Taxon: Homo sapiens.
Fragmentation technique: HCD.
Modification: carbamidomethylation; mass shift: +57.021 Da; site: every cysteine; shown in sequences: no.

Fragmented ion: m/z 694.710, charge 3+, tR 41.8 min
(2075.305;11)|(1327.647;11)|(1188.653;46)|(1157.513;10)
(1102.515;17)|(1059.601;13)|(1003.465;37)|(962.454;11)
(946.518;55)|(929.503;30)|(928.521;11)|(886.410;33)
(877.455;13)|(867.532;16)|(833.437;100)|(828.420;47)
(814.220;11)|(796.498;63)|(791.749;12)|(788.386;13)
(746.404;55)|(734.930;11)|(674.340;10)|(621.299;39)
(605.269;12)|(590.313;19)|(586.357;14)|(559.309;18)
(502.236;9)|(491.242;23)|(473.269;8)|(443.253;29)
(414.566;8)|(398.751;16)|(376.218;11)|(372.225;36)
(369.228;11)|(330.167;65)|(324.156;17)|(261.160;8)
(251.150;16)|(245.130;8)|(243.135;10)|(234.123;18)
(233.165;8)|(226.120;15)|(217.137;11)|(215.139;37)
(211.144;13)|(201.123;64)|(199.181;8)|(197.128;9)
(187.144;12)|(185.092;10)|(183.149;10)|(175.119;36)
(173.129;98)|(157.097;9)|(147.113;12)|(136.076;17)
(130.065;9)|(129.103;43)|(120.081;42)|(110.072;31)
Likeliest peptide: [+42.0106]-SQPNPKTVELLSGVVDQTK (98%)
Monoisotopic mass: 2081.1004 Da | Matched intensity: 31% | Bonds covered: 9 of 18 | Protein: Electrogenic aspartate/glutamate antiporter SLC25A13, mitochondrial (SLC25A13, Q9UJS0) | Residues: 51-69 | Taxon: Homo sapiens | Observed mass: 2081.108 Da | Residues whose order the peaks leave open: S1-V8, G13-V14, Q17-T18
Identified fragments:
| m/z | ion |
|---|---|
| 833.437 | y8 |
| 330.167 | int. TVE |
| 946.518 | y9 |
| 746.404 | y7 |
| 1188.653 | y11 |
| 129.103 | y1-18 |
| 443.253 | int. TVEL |
| 491.242 | y4 |
| 590.313 | y5 |
| 1059.601 | y10 |
| 147.113 | y1 |
| 376.218 | y3 |